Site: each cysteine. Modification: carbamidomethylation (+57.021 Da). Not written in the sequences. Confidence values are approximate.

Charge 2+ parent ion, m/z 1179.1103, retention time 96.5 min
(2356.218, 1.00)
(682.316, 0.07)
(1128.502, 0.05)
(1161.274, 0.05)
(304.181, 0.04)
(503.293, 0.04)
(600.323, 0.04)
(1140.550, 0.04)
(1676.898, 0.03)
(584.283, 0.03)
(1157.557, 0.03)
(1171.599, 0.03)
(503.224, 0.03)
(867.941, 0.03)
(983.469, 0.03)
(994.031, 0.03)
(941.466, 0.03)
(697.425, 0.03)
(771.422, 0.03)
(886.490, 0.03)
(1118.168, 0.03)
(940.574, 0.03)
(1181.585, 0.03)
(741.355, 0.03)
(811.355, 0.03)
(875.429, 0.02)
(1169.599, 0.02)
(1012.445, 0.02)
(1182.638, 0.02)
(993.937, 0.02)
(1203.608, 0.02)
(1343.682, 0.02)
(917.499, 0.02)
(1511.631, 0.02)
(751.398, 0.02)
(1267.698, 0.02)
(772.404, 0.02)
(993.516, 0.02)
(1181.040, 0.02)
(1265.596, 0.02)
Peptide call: TGNVFYSPLSISSALAM[Oxidation]VSLGAR, 0.60
Fragment annotation: 503.293: y5, 682.316: b6, 993.516: y19^2

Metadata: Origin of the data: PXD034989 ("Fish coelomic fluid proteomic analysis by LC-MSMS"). The protease here was trypsin. Which instrument? timsTOF Pro.